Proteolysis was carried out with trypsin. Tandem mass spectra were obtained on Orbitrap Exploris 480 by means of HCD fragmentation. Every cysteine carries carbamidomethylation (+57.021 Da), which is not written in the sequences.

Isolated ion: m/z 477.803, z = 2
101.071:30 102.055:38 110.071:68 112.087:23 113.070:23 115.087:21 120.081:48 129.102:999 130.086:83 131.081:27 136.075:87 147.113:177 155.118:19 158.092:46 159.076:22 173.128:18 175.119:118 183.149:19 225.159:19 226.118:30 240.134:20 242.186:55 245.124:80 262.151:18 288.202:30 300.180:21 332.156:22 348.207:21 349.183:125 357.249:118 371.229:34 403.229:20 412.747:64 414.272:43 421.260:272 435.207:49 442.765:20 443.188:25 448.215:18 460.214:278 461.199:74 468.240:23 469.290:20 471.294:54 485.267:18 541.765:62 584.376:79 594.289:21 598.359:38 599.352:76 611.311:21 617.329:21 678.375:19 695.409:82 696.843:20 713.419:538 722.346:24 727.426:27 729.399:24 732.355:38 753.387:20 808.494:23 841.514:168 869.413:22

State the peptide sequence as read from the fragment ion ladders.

A neutral mass of 953.591 Da follows from the precursor at m/z 477.803 with charge 2+.

y ions, from the C-terminus, starting at water plus a proton (19.018):
y1 147.113: +128.095 = K
y3 357.249: +210.136 = a gap, perhaps L/I + P
y4 471.294: +114.045 = N
y5 584.376: +113.082 = L/I
y6 713.419: +129.043 = E
y7 841.514: +128.095 = K
Step from the last y ion to MH+: 113.08 = L/I

Here is the b series, read from the N-terminus and starting from a proton (1.007):
b2 242.186: +241.179 = a gap, perhaps K + L/I
b3 371.229: +129.043 = E
b5 598.359: +227.130 = a gap, perhaps A + R, or L/I + N, or Q + V
b6 695.409: +97.050 = P
b7 808.494: +113.085 = L/I
The last b ion falls 128.09 short of MH+ minus water, which corresponds to K

We match the spectrum to IKEINPLK, calculated mass 953.591 Da. Telling L from I takes more than these masses.

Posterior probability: 99%
Interpreted peaks: {"imm. E": 102.06, "y1-H2O": 129.10, "y1-NH3": 130.09, "y1": 147.11, "b2-NH3": 225.16, "b2": 242.19, "b6²⁺": 348.21, "y3": 357.25, "b3": 371.23, "y7-NH3²⁺": 412.75, "y7²⁺": 421.26, "p-NH3²⁺": 469.29, "y4": 471.29, "y5": 584.38, "b5": 598.36, "b6-NH3": 678.38, "b6": 695.41, "y6": 713.42, "b7": 808.49, "y7": 841.51}